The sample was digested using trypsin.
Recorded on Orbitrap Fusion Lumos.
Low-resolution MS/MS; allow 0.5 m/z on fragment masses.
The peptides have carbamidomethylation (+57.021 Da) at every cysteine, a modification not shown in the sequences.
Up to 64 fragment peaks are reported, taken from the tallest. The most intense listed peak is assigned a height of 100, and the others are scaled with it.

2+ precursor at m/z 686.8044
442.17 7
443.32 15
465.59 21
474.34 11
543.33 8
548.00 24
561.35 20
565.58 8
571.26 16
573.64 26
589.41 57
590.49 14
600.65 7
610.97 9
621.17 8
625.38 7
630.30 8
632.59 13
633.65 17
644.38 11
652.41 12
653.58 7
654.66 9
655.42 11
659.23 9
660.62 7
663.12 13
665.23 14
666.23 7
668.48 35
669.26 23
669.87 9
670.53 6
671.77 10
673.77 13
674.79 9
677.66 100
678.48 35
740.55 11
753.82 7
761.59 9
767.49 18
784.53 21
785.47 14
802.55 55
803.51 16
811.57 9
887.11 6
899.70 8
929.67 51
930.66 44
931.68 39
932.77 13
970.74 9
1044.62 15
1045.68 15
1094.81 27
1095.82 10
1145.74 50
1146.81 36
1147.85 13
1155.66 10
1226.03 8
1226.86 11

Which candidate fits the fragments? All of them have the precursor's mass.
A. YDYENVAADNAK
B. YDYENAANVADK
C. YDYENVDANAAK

Candidate C, YDYENVDANAAK. b and y ion matches: 10 for A, 7 for B and 13 for C.

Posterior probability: 99%
Annotated peaks: 474.34 y5, 589.41 y6, 802.55 y8, 1094.81 y10, 548.00 y10 2+, 442.17 b3, 571.26 b4, 784.53 b6, 1155.66 b10, 670.53 y7-H2O, 668.48 b5-NH3, 767.49 b6-NH3, 543.33 a4, 677.66 prec-H2O 2+, 590.49 y6 M+1, 785.47 b6 M+1, 803.51 y8 M+1, 1095.82 y10 M+1